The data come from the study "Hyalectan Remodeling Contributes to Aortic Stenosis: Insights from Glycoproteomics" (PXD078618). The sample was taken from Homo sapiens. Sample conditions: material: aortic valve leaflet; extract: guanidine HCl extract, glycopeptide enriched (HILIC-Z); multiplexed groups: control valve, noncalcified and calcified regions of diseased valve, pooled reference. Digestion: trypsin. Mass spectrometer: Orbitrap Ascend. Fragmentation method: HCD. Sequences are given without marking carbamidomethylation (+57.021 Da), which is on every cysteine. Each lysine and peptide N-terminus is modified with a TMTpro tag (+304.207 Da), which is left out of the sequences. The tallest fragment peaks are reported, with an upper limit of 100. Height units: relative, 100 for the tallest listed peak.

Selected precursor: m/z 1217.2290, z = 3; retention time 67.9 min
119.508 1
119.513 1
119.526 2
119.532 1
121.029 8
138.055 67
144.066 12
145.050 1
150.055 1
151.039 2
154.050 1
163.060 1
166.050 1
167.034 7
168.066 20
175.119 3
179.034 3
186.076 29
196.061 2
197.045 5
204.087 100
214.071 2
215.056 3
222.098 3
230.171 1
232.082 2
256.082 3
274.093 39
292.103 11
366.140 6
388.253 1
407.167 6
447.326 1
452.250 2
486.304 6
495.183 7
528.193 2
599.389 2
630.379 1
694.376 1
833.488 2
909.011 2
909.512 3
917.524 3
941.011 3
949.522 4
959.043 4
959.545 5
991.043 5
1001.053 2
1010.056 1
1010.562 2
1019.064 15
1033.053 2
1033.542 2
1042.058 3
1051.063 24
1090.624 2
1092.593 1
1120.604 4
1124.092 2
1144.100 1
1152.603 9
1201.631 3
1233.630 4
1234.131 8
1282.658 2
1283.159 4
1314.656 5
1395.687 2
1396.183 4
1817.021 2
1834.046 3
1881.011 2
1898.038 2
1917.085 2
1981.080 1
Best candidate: M[Oxidation]IENGSLSFLPTLR plus an N-glycan near 1752 Da; its composition is open (highly likely)
Interpreted peaks: 175.119 (y1) | 486.304 (y4) | 599.389 (y5) | 833.488 (y7) | 1090.624 (y10) | 452.250 (b1) | 694.376 (b3) | 630.379 (b3-CH4SO) | 138.055 (HexNAc fragment) | 144.066 (HexNAc fragment) | 168.066 (HexNAc-2H2O) | 186.076 (HexNAc-H2O) | 204.087 (HexNAc) | 274.093 (NeuAc-H2O) | 292.103 (NeuAc) | 366.140 (HexHexNAc) | 528.193 (Hex2HexNAc) | 949.522 (Y0++) | 1051.063 (Y1++) | 1233.630 (Y3++) | 1314.656 (Y4++) | 1395.687 (Y5++) | 1898.038 (Y0) | 1234.131 (Y3++ isotope) | 1396.183 (Y5++ isotope)